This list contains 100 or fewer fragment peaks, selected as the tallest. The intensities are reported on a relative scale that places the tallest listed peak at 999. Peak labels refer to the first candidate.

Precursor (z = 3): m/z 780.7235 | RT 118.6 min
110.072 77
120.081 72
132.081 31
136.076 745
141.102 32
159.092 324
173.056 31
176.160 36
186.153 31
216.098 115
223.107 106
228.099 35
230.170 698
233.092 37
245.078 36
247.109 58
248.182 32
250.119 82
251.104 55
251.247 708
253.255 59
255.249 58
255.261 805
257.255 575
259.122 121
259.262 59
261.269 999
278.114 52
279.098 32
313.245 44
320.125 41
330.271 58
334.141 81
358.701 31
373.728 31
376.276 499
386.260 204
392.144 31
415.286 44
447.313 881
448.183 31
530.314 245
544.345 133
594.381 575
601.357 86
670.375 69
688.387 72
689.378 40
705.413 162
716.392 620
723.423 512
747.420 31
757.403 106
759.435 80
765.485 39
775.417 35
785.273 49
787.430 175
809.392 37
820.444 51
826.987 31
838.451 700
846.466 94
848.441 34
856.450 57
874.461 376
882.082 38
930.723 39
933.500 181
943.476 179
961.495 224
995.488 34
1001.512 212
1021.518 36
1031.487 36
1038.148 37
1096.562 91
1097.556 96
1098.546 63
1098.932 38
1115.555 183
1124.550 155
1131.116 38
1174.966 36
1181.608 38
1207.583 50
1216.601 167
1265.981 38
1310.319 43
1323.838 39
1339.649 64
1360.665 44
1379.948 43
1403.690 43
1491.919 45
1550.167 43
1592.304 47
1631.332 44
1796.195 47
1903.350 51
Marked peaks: 376.276 (y(1) +K[TMT6plex]) | 447.313 (y(2) +A) | 594.381 (y(3) +F) | 723.423 (y(4) +E) | 838.451 (y(5) +D) | 1001.512 (y(6) +Y) | 1115.555 (y(7) +N) | 1216.601 (y(8) +T) | 544.345 (b(2) +WK[TMT6plex]) | 716.392 (b(4) +GD) | 358.701 (b(4)^2) | 787.430 (b(5) +A) | 874.461 (b(6) +S) | 961.495 (b(7) +S) | 1124.550 (b(8) +Y) | 1339.649 (b(10) +TN) | 705.413 (y(4)-H2O) | 820.444 (y(5)-H2O) | 1097.556 (y(7)-H2O) | 856.450 (b(6)-H2O) | 943.476 (b(7)-H2O) | 1207.583 (b(9)-H2O) | 759.435 (a(5)) | 846.466 (a(6)) | 933.500 (a(7)) | 1096.562 (a(8)) | 173.056 (internal GD) | 216.098 (internal TN) | 223.107 (internal SY-CO) | 233.092 (internal SY-H2O) | 245.078 (internal DE) | 250.119 (internal NY-CO) | 251.104 (internal SY) | 278.114 (internal NY) | 279.098 (internal YD) | 392.144 (internal DEF) | 415.286 (internal K[TMT6plex]G) | 530.314 (internal K[TMT6plex]GD) | 120.081 (imm(F)) | 136.076 (imm(Y)) | 159.092 (imm(W)) | 230.170 (tag ion)
Top candidate: WK[TMT6plex]GDASSYTNYDEFAK[TMT6plex]
Probability: 0.98
Alternatives: none close
Modified residues: a TMT 6/10/11-plex tag on K2 and a TMT 6/10/11-plex tag on K16; Theoretical neutral mass: 2339.1476 Da; Precursor error: +0.5 ppm; Intensity explained: 61%; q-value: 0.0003; From protein: Uncharacterized protein (MGAL_10B077548, A0A8B6G9E9); Residues the ladder does not order: W1-K2, G3-D4

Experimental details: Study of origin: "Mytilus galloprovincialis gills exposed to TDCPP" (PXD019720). Material from Mytilus galloprovincialis was analysed. Sample details: run type: fraction series; material: gills; mixed conditions: control, solvent control (acetone) and TDCPP 10 µg/L at 7 and 28 days; extract: high pH reversed-phase peptide fraction; fraction: fraction 4. Digestion was done with trypsin. What were the spectra measured on? LTQ Orbitrap Elite.